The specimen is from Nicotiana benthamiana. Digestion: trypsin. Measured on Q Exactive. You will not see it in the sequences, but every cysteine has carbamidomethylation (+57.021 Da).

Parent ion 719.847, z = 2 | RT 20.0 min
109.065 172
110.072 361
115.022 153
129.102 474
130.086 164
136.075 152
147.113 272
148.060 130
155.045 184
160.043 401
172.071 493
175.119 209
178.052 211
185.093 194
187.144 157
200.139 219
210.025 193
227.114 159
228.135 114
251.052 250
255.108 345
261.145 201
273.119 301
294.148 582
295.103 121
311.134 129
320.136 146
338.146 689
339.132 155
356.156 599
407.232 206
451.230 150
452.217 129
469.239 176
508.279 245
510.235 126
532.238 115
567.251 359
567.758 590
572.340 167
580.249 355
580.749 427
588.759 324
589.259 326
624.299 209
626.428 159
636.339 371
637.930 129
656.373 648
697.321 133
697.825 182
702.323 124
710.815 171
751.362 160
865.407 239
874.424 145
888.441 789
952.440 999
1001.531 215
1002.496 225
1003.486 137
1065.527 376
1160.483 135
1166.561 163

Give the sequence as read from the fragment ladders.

Precursor neutral mass is 1437.679 Da (m/z 719.847, charge state 2+).

y ladder (C-terminus first), start = water + proton (19.018):
y1 147.113: +128.095 = K
y2 294.148: +147.035 = M(+15.99)
y3 407.232: +113.084 = L/I
y4 508.279: +101.047 = T
y ion 636.339: +128.060 = a mass that would fit Q, or A + G
y ion 751.362: +115.023 = D
y ion 865.407: +114.045 = N
y ion 952.440: +87.033 = S
y ion 1065.527: +113.087 = L/I
y ion 1166.561: +101.034 = T
Mass difference, last y ion to MH+: 272.13 = residues left unassigned

b ladder from the N-terminus, baseline proton = 1.007:
b2 172.071: +171.064 = a mass that would fit G + N
b3 273.119: +101.048 = T

That gives [171.064]TTLSND[128.060]TLM[Oxidation]K; these steps do not settle the rest. I and L are not distinguished.

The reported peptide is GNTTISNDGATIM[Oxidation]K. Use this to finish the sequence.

GN weighs 171.064, for the gap of 171.064.
GA weighs 128.059, for the gap of 128.060.
The peptide's calculated mass is 1437.677 Da.

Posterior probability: 99%
Annotation:
m/z 147.113: y1
m/z 294.148: y2
m/z 407.232: y3
m/z 508.279: y4
m/z 636.339: y6
m/z 751.362: y7
m/z 865.407: y8
m/z 952.440: y9
m/z 1065.527: y10
m/z 1166.561: y11
m/z 172.071: b2
m/z 273.119: b3
m/z 129.102: y1-H2O
m/z 130.086: y1-NH3
m/z 572.340: y6-CH4SO
m/z 888.441: y9-CH4SO
m/z 1001.531: y10-CH4SO
m/z 155.045: b2-NH3
m/z 255.108: b3-H2O
m/z 356.156: b4-H2O
m/z 469.239: b5-H2O